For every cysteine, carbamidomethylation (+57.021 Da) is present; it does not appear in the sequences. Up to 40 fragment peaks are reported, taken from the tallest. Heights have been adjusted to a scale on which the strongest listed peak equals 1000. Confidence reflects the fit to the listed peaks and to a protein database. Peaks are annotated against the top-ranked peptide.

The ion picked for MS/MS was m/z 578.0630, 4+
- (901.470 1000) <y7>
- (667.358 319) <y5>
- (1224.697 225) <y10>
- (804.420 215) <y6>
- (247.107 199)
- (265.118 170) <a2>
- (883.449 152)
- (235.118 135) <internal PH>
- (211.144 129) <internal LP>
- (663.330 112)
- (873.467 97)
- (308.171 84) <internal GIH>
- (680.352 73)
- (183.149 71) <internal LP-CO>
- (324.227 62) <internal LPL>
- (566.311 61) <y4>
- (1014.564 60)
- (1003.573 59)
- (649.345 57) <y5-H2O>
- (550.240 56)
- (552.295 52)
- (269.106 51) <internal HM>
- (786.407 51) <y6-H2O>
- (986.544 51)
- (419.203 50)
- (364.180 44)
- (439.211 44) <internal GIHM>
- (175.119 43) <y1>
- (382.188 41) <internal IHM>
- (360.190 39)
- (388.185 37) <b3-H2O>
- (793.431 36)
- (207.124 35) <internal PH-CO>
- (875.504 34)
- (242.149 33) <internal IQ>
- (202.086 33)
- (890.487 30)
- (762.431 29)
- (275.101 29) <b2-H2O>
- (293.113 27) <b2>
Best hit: EYIQGIHMLPLLPHTMFIR (0.90)
Molecular formula: C108H169N27O25S2
Calculated mass: 2308.2224 Da
Bonds covered: 7 of 18
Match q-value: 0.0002
From protein: glucan endo-1,3-beta-D-glucosidase (SMACR_03868, A0A8S8ZQ42)
Neutral mass: 2308.223 Da
Stretches of unproven order: E1-Y2, I3-L9, P10-L12, M16-I18

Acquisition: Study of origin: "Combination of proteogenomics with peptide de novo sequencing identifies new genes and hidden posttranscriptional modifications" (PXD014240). Organism: Sordaria macrospora. The sample: strain: R19027 (wild type); genotype: wild type; genome: PRJNA391581; material: mycelium; time: 7 days; medium: BMM liquid medium; method: trypsin digestion, pH 8. Digestion was done with trypsin.